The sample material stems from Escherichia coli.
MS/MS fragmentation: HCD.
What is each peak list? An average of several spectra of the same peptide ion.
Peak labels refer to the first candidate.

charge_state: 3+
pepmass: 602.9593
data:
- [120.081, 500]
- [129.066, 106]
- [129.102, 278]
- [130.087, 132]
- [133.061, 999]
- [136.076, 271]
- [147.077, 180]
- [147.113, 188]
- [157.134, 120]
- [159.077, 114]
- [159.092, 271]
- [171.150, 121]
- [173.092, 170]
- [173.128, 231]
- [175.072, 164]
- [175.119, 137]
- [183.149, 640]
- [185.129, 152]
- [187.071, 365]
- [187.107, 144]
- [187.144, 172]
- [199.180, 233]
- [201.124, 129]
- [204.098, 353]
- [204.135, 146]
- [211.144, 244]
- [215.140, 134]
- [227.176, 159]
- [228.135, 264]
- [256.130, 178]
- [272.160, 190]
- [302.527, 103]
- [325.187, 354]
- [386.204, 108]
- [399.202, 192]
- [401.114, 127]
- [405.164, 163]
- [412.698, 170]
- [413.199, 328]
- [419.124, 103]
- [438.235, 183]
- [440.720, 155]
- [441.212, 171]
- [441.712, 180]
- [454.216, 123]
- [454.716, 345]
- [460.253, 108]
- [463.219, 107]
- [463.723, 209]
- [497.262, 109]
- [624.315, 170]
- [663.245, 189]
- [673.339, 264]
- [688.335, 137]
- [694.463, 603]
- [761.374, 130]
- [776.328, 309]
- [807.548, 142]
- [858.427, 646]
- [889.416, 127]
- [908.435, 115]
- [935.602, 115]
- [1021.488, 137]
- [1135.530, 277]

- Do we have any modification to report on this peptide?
  None to report.

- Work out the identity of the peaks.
  858.427	y7
120.081	imm F
325.187	internal-PIN
129.102	y1-H2O
1135.530	y9
136.076	imm Y
159.092	imm W
673.339	y11^2+
399.202	internal-GMPI
147.113	y1
438.235	y4
147.077	a2
256.130	b3-H2O
624.315	y5
175.072	b2
204.135	y2
187.107	y2-NH3
1021.488	y8
130.087	y1-NH3
761.374	y6

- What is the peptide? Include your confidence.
  1. SSVGMPINYPHWSFGK, probability 0.99

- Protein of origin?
  Uncharacterized protein YcgB (ycgB, P29013), residues 61 to 76.

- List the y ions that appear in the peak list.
  y1, y2, y4, y5, y6, y7, y8, y9 and y11.

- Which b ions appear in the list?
  b2.